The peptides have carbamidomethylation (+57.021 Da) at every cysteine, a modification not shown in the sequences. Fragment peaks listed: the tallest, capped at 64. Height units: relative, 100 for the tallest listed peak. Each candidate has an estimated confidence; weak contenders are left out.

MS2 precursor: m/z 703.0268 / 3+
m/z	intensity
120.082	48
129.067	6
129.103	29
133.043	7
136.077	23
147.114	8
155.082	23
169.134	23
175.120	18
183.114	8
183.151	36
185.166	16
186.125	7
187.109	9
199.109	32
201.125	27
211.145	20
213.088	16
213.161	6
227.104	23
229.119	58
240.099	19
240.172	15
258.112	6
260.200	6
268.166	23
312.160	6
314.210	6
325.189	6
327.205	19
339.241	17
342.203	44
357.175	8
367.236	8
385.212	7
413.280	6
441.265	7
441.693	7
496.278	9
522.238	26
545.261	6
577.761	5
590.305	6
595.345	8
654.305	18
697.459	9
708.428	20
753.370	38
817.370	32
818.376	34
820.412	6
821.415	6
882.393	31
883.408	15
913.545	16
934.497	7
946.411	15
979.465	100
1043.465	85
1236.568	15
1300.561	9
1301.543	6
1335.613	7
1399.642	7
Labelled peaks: 979.47 y(8)-CH4SO, 1043.47 y(8), 229.12 b(2), 120.08 Imm-F, 342.20 b(3), 753.37 y(6)-CH4SO, 817.37 y(6), 201.13 a(2), 522.24 y(8)(2+), 136.08 Imm-Y, 268.17 int(GPI), 708.43 b(7), 175.12 y(1), 654.31 y(5), 946.41 y(7), 1236.57 y(10)-CH4SO, 1300.56 y(10), 595.35 b(6), 367.24 int(LVGP), 357.18 int(VEQ), 1399.64 y(11), 441.27 b(4), 385.21 int(DLVG), 314.21 a(3), 590.31 y(5)-CH4SO, 413.28 a(4), 577.76 y(9)-NH3(2+)
Plausible peptides:
* LDLVGPIVEQPEYNM(ox)FAR, probability 99%
Molecular formula: C95H147N23O29S
Precursor error: +6.2 ppm
Bond coverage: 11 of 17
Source protein: Probable voltage-gated potassium channel subunit beta (KAB1, O23016)
Protein positions: 169-186
Taxon: Arabidopsis thaliana
Measured neutral mass: 2106.059 Da
Order not fixed by the main ion series: L1-D2, G5-P6, E9-Q10, N14-A17

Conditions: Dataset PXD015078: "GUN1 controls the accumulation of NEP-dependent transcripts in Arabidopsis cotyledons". Sample species: Arabidopsis thaliana. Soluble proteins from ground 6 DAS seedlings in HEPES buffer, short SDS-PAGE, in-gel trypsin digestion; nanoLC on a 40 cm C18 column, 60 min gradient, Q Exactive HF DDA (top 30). Recorded for this sample: strain: Col-0; genotype: wild type; material: seedlings (cotyledons); treatment: lincomycin; time: 6 days after sowing; extract: soluble protein fraction. Protein digestion was performed with trypsin.